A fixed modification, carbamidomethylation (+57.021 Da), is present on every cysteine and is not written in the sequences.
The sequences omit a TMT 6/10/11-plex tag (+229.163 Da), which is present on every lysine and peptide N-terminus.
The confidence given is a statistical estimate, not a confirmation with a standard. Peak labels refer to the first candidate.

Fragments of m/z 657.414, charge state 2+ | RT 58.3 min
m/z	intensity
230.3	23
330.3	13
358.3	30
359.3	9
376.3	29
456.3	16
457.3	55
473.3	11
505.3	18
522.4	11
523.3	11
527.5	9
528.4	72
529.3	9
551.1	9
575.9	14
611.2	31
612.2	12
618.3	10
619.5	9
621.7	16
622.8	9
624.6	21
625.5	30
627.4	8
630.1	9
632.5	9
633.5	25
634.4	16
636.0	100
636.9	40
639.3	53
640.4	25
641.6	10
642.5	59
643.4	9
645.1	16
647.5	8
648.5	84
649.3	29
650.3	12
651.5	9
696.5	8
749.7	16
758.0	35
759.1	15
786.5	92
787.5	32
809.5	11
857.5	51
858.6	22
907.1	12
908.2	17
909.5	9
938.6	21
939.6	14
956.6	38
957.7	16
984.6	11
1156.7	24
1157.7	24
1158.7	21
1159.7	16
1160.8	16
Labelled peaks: y1 = 376.3, y2 = 505.3, y3 = 618.3, y5 = 786.5, y6 = 857.5, y7 = 956.6, b1 = 358.3, b2 = 457.3, b3 = 528.4, b4 = 625.5, b5 = 696.5, b6 = 809.5, b7 = 938.6, a1 = 330.3, precursor-H2O 2+ = 648.5, b1 isotope = 359.3, b3 isotope = 529.3, y5 isotope = 787.5, y6 isotope = 858.6, y7 isotope = 957.7
Best match: QVAPAIEK, almost certain
Modified residues: only the fixed ones; Formula: C54[13C]8H106N12[15N]2O16; Explained intensity: 43%; Backbone bonds with an ion: 7 of 7

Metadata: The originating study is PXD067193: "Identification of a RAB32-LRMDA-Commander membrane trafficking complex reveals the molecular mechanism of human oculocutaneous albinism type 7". The material is from Homo sapiens. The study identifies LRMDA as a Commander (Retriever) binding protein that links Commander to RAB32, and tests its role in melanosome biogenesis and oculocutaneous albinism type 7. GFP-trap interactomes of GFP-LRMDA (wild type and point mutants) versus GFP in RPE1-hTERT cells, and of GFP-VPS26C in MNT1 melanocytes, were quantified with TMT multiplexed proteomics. Sample details: material: GFP-trap pulldown from cultured cells; treatment: GFP-trap pull-down; method: TMT 10plex, high-pH fractionated, SPS-MS3, Proteome Discoverer result file. Digestion of the proteins employed trypsin. For these spectra the fragmentation method was CID. The fragment scans are low resolution (about ±0.5 m/z).